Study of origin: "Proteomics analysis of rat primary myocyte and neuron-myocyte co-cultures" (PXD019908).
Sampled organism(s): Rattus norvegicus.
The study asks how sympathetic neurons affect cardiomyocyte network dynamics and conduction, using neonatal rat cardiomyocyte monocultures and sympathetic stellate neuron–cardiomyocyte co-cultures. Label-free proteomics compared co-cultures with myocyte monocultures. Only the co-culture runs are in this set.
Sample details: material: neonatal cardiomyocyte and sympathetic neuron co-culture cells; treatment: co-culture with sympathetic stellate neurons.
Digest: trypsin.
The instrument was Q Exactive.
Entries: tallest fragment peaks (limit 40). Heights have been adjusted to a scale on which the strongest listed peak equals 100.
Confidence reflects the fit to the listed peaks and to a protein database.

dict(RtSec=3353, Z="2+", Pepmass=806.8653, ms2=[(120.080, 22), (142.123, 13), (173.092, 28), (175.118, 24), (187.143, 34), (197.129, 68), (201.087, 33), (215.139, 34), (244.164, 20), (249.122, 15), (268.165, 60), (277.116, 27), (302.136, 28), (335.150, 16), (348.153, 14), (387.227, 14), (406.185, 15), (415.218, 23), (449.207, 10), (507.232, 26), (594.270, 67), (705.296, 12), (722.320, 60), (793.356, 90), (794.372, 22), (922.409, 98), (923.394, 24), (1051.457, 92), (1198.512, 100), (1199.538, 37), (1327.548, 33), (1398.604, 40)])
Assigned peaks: 175.118 y_1, 335.150 y_2, 406.185 y_3, 507.232 y_4, 594.270 y_5, 722.320 y_6, 793.356 y_7, 922.409 y_8, 1051.457 y_9, 1198.512 y_10, 1327.548 y_11, 1398.604 y_12, 215.139 b_2, 415.218 b_4, 705.296 y_6-NH3, 197.129 b_2-H2O, 268.165 b_3-H2O, 187.143 a_2, 173.092 int TA, 201.087 int AE, 249.122 int EF-CO, 277.116 int EF, 302.136 int TAE, 348.153 int AEF, 120.080 imm. F
Call: LTAEFEEAQSTAC[Carbamidomethyl]R
Probability correct: 99%
Also possible: n/a
Modified residues: carbamidomethylation on C13
Molecular formula: C66H105N19O26S
Matched intensity: 88%
Cleavages seen: 12 of 13
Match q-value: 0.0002
Protein: Ribosome-binding protein 1 (Rrbp1, F1M853)
Protein positions: 1354-1367
Observed mass: 1611.716 Da